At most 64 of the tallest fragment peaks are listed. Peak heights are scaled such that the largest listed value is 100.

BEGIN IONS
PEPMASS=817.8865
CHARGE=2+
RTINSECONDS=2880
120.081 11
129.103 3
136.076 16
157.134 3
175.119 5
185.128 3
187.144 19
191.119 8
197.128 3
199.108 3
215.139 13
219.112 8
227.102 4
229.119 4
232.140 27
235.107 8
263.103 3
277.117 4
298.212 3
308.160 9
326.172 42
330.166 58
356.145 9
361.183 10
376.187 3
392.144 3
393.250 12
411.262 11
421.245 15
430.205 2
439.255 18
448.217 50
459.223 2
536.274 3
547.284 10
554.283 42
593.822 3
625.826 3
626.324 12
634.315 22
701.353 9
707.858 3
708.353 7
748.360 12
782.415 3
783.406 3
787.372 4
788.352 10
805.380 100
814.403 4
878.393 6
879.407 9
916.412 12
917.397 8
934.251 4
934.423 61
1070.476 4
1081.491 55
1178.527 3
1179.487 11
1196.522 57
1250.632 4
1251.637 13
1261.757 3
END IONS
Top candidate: [Gln->pyro-Glu]-QITLDFEGNSVSEGR, probability 99%
Calculated monoisotopic mass: 1633.7584 Da
Precursor error: +0.0 ppm
Bond coverage: 12 of 14
Source protein: StAR-related lipid transfer protein 13 (STARD13, Q9Y3M8)
Position in protein: 531-545
Assigned peaks:
120.081 → immonium F
175.119 → y1
187.144 → internal IT-28
197.128 → a2
215.139 → internal IT
229.119 → internal LD
232.140 → y2
235.107 → internal DF-28
263.103 → internal DF
277.117 → internal FE
308.160 → b3-18
326.172 → b3
330.166 → internal TLD
361.183 → y3
376.187 → internal LDF
392.144 → internal DFE
411.262 → a4
421.245 → b4-18
430.205 → y4-18
439.255 → b4
448.217 → y4
536.274 → b5-18
547.284 → y5
554.283 → b5
634.315 → y6
701.353 → b6
748.360 → y7
787.372 → y8-18
788.352 → y8-17
805.380 → y8
916.412 → y9-18
917.397 → y9-17
934.423 → y9
1070.476 → b10-18
1081.491 → y10
1179.487 → y11-17
1196.522 → y11

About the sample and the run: Species sampled: Homo sapiens. These are HCD spectra.